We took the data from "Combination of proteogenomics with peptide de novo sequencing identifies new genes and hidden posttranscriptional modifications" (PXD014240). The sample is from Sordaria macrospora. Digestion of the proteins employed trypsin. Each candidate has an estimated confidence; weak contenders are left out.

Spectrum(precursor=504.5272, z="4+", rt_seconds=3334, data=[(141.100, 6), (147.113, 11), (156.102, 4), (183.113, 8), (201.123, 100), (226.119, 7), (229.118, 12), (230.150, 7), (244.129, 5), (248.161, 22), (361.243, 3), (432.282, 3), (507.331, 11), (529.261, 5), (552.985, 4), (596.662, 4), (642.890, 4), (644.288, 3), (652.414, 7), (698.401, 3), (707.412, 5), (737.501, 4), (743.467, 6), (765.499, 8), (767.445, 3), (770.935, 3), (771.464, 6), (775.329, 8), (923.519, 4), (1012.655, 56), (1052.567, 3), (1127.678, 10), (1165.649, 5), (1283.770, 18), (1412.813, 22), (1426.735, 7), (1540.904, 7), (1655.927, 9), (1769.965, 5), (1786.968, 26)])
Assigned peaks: {"147.113": "y1", "201.123": "a2", "229.118": "b2", "230.150": "y2-H2O", "244.129": "int. DK", "248.161": "y2", "361.243": "y3", "432.282": "y4", "698.401": "y13-NH3^2", "743.467": "y7", "1012.655": "y9", "1127.678": "y10", "1283.770": "y12", "1412.813": "y13", "1540.904": "y14", "1655.927": "y15", "1786.968": "y16"}
Best candidate: DLMDKEGVDLRPTIAITK
Estimated probability: 99%
Mods: none | Theoretical neutral mass: 2014.0769 Da | Mass error: +1.4 ppm | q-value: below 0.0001 | Taxon: Sordaria macrospora